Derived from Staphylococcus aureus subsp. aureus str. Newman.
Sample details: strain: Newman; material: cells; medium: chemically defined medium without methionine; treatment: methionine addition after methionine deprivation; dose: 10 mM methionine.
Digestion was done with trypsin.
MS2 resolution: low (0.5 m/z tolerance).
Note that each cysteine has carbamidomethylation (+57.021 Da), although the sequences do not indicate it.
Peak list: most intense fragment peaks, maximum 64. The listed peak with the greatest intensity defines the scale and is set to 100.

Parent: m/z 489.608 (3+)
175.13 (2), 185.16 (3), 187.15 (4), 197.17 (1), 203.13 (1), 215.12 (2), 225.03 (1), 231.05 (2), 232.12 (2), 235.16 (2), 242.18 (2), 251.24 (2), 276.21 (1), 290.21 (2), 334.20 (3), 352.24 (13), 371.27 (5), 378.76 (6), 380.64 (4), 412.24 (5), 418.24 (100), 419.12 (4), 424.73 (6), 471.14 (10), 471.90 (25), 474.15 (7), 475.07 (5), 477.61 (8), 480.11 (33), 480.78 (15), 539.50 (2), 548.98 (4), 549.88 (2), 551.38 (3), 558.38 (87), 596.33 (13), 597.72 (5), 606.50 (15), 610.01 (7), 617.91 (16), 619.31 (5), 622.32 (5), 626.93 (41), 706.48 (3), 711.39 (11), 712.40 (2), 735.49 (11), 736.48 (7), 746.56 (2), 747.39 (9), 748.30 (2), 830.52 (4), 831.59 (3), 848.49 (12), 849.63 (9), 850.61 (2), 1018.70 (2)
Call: TLHPAVHGGILADR(+10)
Probability correct: 0.99
Intensity explained: 58%
Organism: Staphylococcus aureus
Measured neutral mass: 1465.802 Da
Residues whose order the peaks leave open: T1-L2, A5-V6, G8-L11, A12-D13
Peak assignments: 185.16 y1 +R(+10), 371.27 y3 +AD, 711.39 y7, 848.49 y8 +H, 424.73 y8 2+, 1018.70 y10 +AV, 558.38 y11 2+ +P, 626.93 y12 2+ +H, 418.24 y12 3+, 215.12 b2 +TL, 352.24 b3 +H, 619.31 b6 +PAV, 378.76 b7 2+ +H, 548.98 b11 2+, 830.52 y8-H2O, 617.91 y12-H2O 2+, 334.20 b3-H2O, 187.15 a2, 712.40 y7 isotope